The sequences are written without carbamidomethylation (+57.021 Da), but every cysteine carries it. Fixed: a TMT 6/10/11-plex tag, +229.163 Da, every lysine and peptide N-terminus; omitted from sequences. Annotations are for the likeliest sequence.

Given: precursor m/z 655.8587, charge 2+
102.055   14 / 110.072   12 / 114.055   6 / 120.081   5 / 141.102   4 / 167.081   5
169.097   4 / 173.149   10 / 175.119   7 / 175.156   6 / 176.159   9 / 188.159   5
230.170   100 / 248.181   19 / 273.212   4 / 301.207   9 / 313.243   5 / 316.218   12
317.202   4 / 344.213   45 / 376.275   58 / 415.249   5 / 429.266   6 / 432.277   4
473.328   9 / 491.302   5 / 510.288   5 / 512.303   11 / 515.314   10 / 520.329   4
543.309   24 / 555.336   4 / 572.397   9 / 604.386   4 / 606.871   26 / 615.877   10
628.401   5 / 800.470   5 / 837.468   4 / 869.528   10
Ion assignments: intact tag 230.17; a1 316.22; b1 344.21; y1 376.28; y2 491.30; b3-H3PO4 510.29; y3 604.39; prec-H3PO4++ 606.87; b6-H3PO4 837.47; y6-H3PO4 869.53
Putative peptide: NPS(ph)VIDK - very strong
Elemental formula: C49[13C]8H98N11[15N]2O19P | Mass error: -1.5 ppm | Backbone bonds with an ion: 4 of 6 | Protein match: Complex I assembly factor TIMMDC1, mitochondrial (TIMMDC1, Q9NPL8) | Observed mass: 1309.703 Da

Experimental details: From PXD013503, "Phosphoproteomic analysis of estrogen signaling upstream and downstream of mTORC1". Sample origin: Homo sapiens. The sample: strain: MCF-7; material: cells; mixed conditions: estrogen; estrogen plus rapamycin. The mass spectrometer used for acquisition was Q Exactive.